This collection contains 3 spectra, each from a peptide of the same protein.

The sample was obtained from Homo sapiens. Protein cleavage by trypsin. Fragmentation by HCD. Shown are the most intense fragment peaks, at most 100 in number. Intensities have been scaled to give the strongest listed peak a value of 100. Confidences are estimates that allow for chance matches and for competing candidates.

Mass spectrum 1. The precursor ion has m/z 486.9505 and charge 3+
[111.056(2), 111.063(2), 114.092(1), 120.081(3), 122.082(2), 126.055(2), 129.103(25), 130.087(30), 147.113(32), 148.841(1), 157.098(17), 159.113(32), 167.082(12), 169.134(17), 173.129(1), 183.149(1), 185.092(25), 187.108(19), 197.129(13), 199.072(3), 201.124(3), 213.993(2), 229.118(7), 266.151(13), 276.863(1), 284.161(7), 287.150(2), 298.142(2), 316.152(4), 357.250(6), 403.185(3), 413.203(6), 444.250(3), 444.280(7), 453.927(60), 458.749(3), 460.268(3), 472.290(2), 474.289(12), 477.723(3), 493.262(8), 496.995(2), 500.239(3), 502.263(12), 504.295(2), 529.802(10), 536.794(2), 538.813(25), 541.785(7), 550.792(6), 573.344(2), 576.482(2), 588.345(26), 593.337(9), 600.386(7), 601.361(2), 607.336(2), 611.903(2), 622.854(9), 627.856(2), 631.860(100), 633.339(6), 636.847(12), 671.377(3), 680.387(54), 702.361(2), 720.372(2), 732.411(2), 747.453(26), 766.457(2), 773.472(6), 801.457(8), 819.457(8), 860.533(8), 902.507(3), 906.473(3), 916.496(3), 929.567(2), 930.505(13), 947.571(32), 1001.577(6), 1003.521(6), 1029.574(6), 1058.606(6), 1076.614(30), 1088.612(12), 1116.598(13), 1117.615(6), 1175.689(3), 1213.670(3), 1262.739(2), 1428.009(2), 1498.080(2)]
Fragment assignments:
147.113  y1 +K
357.250  y3 +PI
444.280  y4 +S
600.386  y5 +R
747.453  y6 +F
860.533  y7 +L
947.571  y8 +S
474.289  y8^2
1076.614  y9 +E
538.813  y9^2
1175.689  y10 +V
588.345  y10^2
631.860  y11^2 +S
680.387  y12^2 +P
453.927  y12^3
197.129  b2 +VP
284.161  b3 +S
129.103  y1-H2O
130.087  y1-NH3
929.567  y8-H2O
1058.606  y9-H2O
529.802  y9-H2O^2
622.854  y11-H2O^2
671.377  y12-H2O^2
266.151  b3-H2O
169.134  a2
157.098  int PS-CO
159.113  int SV-CO
167.082  int PS-H2O
173.129  int SL-CO
185.092  int PS
187.108  int SV
201.124  int SL
229.118  int VE
298.142  int SVE-H2O
316.152  int SVE
403.185  int SVES
413.203  int PSVE
500.239  int PSVES
504.295  int SLFR
120.081  immonium F
Candidates, best first:
- VPSVESLFRSPIK [99%]

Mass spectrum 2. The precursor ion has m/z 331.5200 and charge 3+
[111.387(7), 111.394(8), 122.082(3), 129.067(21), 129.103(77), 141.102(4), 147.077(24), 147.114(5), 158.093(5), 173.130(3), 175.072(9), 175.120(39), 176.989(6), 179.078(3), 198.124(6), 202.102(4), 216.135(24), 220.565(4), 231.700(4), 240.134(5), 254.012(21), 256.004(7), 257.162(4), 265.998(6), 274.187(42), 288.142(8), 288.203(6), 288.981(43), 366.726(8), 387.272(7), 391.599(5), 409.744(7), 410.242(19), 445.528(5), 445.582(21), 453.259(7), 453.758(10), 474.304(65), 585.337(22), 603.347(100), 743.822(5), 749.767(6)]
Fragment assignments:
175.120  y1 +R
274.187  y2 +V
387.272  y3 +L
474.304  y4 +S
603.347  y5 +E
409.744  y7^2 +SK
453.259  y8^2 +S
175.072  b2 +SS
158.093  y1-NH3
257.162  y2-NH3
585.337  y5-H2O
147.077  a2
198.124  int SK-H2O
216.135  int SK
Candidates, best first:
- SSSKESLVR [90%]

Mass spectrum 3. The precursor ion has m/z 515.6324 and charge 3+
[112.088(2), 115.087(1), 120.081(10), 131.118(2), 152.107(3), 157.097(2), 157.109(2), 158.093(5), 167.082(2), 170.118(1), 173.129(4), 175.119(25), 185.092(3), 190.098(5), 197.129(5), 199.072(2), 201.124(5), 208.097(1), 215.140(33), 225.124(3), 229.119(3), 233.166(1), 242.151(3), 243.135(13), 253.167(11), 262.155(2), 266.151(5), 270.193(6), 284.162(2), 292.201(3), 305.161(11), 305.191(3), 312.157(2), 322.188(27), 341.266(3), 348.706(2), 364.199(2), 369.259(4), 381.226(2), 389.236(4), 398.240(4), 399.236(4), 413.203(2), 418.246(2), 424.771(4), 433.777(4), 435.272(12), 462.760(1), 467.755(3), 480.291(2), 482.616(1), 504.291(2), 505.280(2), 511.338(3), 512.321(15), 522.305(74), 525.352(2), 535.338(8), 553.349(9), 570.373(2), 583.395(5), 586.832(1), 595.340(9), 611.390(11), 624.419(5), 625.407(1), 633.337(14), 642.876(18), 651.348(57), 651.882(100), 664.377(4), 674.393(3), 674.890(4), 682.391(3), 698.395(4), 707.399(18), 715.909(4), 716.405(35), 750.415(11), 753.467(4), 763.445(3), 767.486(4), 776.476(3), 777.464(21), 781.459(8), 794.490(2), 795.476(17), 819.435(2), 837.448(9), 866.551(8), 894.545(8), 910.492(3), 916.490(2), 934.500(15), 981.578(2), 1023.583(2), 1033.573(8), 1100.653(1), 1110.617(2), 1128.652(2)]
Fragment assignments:
175.119  y1 +R
322.188  y2 +F
435.272  y3 +L
522.305  y4 +S
651.348  y5 +E
750.415  y6 +V
837.448  y7 +S
934.500  y8 +P
467.755  y8^2
1033.573  y9 +V
595.340  y10^2 +R
651.882  y11^2 +L
716.405  y12^2 +Q[+0.9840]
243.135  b2 +LQ[+0.9840]
512.321  b4 +LR
611.390  b5 +V
795.476  b7 +PS
398.240  b7^2
894.545  b8 +V
1023.583  b9 +E
1110.617  b10 +S
157.109  y1-H2O
158.093  y1-NH3
305.161  y2-NH3
418.246  y3-NH3
504.291  y4-H2O
505.280  y4-NH3
633.337  y5-H2O
819.435  y7-H2O
916.490  y8-H2O
586.832  y10-NH3^2
642.876  y11-H2O^2
707.399  y12-H2O^2
225.124  b2-H2O
777.464  b7-H2O
389.236  b7-H2O^2
215.140  a2
583.395  a5
866.551  a8
157.097  int PS-CO
167.082  int PS-H2O
173.129  int SL-CO
185.092  int PS
197.129  int VP
201.124  int SL
229.119  int VE
266.151  int VPS-H2O
270.193  int LR
284.162  int VPS
369.259  int LRV
399.236  int Q[+0.9840]LR
413.203  int PSVE
112.088  immonium R-NH3
120.081  immonium F
Candidates, best first:
- LQ[+0.9840]LRVPSVESLFR [99%]

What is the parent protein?
Golgin subfamily A member 4 (GOLGA4, Q13439).